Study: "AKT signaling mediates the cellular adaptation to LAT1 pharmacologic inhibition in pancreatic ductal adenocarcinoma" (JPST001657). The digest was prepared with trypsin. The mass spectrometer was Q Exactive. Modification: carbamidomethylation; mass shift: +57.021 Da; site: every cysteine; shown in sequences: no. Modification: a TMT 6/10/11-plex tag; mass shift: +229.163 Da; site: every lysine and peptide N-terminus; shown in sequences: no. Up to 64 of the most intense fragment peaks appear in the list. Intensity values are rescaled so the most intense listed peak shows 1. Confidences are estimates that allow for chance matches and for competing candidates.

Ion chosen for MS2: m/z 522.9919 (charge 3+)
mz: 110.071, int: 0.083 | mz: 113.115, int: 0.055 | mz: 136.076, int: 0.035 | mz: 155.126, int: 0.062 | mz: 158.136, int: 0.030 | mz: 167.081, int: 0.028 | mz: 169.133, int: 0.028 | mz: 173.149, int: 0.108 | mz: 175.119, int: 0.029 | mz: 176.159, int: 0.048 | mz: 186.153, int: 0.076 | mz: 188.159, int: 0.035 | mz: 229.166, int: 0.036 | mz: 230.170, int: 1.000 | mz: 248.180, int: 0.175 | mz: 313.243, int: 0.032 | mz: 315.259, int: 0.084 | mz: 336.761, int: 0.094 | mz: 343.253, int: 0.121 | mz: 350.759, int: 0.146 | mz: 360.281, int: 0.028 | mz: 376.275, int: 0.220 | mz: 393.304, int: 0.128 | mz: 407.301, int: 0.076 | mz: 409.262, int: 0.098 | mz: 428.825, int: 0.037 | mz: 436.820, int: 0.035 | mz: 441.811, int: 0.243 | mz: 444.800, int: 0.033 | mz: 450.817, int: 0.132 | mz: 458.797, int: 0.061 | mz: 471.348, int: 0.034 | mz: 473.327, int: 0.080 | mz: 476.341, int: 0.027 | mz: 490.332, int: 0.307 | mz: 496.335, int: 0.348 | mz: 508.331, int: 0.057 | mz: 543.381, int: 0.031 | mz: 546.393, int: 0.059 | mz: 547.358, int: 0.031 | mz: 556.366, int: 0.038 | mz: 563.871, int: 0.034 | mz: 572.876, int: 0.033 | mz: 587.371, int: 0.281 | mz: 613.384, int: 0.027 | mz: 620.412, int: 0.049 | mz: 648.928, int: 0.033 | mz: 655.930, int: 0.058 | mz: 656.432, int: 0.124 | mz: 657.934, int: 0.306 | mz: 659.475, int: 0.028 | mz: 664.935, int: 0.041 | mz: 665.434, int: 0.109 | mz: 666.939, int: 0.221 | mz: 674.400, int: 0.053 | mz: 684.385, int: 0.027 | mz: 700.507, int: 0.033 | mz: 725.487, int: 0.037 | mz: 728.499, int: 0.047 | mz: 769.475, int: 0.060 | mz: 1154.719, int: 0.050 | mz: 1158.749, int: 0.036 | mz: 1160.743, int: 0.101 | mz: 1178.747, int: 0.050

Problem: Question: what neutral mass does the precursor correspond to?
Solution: 1565.954 Da, calculated as (m/z − 1.00728) × 3.

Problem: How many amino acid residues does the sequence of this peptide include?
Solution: Residue count: 7.

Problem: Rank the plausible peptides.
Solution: LKLS[Phospho]PNK [0.95]

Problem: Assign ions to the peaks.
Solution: 230.170 (cleaved tag), 315.259 (a(1)), 343.253 (b(1)), 350.759 (b(2)(2+)), 376.275 (y(1)), 407.301 (b(3)(2+)), 441.811 (b(4)-H3PO4(2+)), 490.332 (prec-H3PO4(3+)), 547.358 (b(6)-H3PO4(2+)), 563.871 (y(6)-H3PO4(2+)), 587.371 (y(3)), 700.507 (b(2)), 769.475 (y(5)-H3PO4)

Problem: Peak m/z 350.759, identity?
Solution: That peak, m/z 350.759, is b(2)(2+): the first 2 residues (LK), charge 2+.